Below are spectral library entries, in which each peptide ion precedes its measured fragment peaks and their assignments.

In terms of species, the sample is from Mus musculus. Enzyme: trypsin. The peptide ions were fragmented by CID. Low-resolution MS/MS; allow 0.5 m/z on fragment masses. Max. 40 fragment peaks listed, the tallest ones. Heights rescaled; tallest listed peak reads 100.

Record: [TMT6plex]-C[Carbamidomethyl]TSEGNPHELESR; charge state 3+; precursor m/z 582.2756
• [262.15:38] <y2>
• [359.28:23]
• [360.24:10]
• [385.65:11] <y6 2+>
• [390.52:8]
• [425.12:12]
• [434.24:74] <y7 2+>
• [488.22:13] <b7 2+>
• [489.20:9]
• [504.24:15] <y4>
• [519.72:27] <y9 2+>
• [529.81:12]
• [542.77:13]
• [548.23:10]
• [556.75:22] <b8 2+>
• [560.51:24]
• [564.55:12]
• [570.46:12]
• [573.51:51]
• [576.43:73] <parent-H2O 3+>
• [621.20:33] <b9 2+>
• [633.32:31] <y5>
• [675.18:11]
• [676.26:15]
• [677.61:9] <b10 2+>
• [707.17:24] <b4>
• [733.63:10]
• [742.29:100] <b11 2+>
• [764.19:12] <b5>
• [770.31:14] <y6>
• [804.15:9]
• [805.22:30]
• [806.28:21]
• [867.23:15] <y7>
• [876.23:17]
• [878.30:59] <b6>
• [989.11:9]
• [1006.33:16]
• [1007.33:10]
• [1008.38:13]
How sure: confident